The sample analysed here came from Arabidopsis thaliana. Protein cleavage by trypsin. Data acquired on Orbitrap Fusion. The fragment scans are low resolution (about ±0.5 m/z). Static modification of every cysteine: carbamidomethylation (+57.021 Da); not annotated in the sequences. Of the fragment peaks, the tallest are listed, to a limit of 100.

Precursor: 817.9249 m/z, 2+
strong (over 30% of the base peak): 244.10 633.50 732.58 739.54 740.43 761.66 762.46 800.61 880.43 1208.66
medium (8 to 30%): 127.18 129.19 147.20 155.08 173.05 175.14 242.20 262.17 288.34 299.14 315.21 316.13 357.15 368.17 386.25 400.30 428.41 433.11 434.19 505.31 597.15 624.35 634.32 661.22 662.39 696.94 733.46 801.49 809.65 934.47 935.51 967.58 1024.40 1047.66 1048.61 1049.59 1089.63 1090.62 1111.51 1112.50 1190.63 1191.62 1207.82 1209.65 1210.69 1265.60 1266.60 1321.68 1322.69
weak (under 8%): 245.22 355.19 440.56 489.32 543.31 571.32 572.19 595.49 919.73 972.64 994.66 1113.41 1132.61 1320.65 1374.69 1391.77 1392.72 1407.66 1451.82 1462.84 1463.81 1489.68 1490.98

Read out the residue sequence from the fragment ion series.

At charge 2+, a precursor m/z of 817.9249 gives a neutral mass of 1633.835 Da.

y ions read from the C-terminal end; the starting point is water plus a proton (19.018):
y1 147.20: +128.18 = K/Q
y2 262.17: +114.97 = D
y4 505.31: +243.14 = a gap consistent with D + K/Q, or E + N, or G + W, or R + S
y5 633.50: +128.19 = K/Q
y6 732.58: +99.08 = V
y8 934.47: +201.89 = a gap consistent with A + M, or D + S, or T + T
y9 1047.66: +113.19 = L/I
y10 1207.82: +160.16 = C(+57.02)
y11 1320.65: +112.83 = L/I
y12 1391.77: +71.12 = A
y13 1462.84: +71.07 = A
Step from the last y ion to MH+: 172.00 = a gap consistent with A + T, or D + G

Stepping through the b ions from the N-terminus, beginning from a proton (1.007):
b2 173.05: +172.04 = a gap consistent with A + T, or D + G
b3 244.10: +71.05 = A
b4 315.21: +71.11 = A
b5 428.41: +113.20 = L/I

That gives (172.04 Da)AALCL(201.89 Da)V(K/Q)(243.14 Da)D(K/Q); these steps do not settle the rest. Read L as L or I.

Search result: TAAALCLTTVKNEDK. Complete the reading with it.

172.04: TA, 172.085 by calculation
201.89: TT, 202.095 by calculation
243.14: NE, 243.086 by calculation
Peptide mass: 1633.835 Da (calculated).

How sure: 0.99
Interpreted peaks:
mz,ion
129.19,y1-H2O
147.20,y1
155.08,b2-H2O
173.05,b2
244.10,b3
262.17,y2
315.21,b4
400.30,a5
428.41,b5
505.31,y4
571.32,b6-NH3
595.49,y10-H2O 2+
633.50,y5
634.32,y5 iso1
661.22,y11 2+
732.58,y6
934.47,y8
1047.66,y9
1190.63,y10-NH3
1207.82,y10
1320.65,y11
1374.69,y12-NH3
1391.77,y12
1462.84,y13
1463.81,y13 iso1